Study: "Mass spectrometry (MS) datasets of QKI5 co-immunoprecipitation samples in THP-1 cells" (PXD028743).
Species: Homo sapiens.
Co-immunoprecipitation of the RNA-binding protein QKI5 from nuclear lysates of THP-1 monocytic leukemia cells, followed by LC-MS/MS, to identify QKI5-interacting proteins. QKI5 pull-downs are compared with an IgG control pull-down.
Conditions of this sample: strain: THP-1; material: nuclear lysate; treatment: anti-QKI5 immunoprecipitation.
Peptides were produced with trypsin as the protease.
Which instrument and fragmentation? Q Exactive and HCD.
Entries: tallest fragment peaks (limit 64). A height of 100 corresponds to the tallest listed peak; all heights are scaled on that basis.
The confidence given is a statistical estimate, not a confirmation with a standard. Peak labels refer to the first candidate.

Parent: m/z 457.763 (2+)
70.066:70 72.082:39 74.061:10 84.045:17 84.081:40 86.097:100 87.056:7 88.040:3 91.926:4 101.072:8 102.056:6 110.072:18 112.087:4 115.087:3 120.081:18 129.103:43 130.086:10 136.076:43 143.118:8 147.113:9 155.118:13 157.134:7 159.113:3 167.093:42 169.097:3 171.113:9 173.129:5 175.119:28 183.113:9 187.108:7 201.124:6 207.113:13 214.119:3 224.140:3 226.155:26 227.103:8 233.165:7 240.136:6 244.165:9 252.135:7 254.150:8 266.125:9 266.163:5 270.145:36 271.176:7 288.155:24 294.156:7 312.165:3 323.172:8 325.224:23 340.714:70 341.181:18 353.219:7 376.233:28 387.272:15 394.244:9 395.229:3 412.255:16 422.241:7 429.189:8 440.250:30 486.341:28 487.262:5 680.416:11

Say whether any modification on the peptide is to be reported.
Yes, record carbamidomethylation on H3.

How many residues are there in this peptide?
Length: 7 residues.

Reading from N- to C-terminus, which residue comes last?
Arginine [R].

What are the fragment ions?
175.119	y1 +R
387.272	y3 +VL
486.341	y4 +V
680.416	y5 +H[Carbamidomethyl]
340.714	y5 2+
376.233	y6 2+ +A
429.189	b3 +YAH[Carbamidomethyl]
271.176	y2-NH3
207.113	a2
72.082	immonium V
86.097	immonium L/I
110.072	immonium H
112.087	immonium R-NH3
136.076	immonium Y

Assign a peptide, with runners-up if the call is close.
YAH[Carbamidomethyl]VVLR
Conf.: 90%

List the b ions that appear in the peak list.
b3.

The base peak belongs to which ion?
Peak at m/z 86.097, assigned immonium L/I: the immonium ion of leucine or isoleucine.